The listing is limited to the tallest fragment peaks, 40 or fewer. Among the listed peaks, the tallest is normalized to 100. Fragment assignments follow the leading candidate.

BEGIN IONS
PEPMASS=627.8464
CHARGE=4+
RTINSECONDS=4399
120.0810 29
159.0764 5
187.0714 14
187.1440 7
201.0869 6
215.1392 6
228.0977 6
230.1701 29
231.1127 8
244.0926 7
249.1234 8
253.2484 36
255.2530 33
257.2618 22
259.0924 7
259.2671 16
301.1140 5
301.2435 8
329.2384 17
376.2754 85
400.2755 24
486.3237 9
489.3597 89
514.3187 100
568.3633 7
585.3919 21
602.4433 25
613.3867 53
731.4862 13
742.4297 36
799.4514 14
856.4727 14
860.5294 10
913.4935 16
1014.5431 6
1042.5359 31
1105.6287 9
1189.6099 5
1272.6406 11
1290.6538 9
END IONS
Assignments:
376.2754  y1 +K(tmt)
489.3597  y2 +I
602.4433  y3 +I
731.4862  y4 +E
860.5294  y5 +E
1105.6287  y8 +SSA
329.2384  b1 +(tmt)-V
400.2755  b2 +A
514.3187  b3 +N
613.3867  b4 +V
742.4297  b5 +E
799.4514  b6 +G
856.4727  b7 +G
913.4935  b8 +G
1042.5359  b9 +E
1189.6099  b10 +F
1290.6538  b11 +T
1272.6406  b11-H2O
301.2435  a1
486.3237  a3
585.3919  a4
1014.5431  a9
159.0764  int(SA)
187.0714  int(EG)
187.1440  int(TI-CO)
201.0869  int(AE)
215.1392  int(TI)
231.1127  int(FT-H2O)
244.0926  int(EGG)
249.1234  int(FT)
259.0924  int(EE)
301.1140  int(EGGG)
120.0810  imm. F
230.1701  tag ion
ID: (tmt)-VANVEGGGEFTISSAEEIIK(tmt)
Assignment confidence: confident, 99%
Molecular formula: C105[13C]8H184N24[15N]2O37; Cleavages seen: 17 of 19; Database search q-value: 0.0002; Protein: Glutaredoxin-dependent peroxiredoxin (KIW84_011122, A0A9D4YLS3); Residues whose order the peaks leave open: S13-A15

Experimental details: organism=Lathyrus oleraceus subsp. oleraceus. The sample: material: seed protein isolate. Enzyme: trypsin. These spectra were measured on Q Exactive.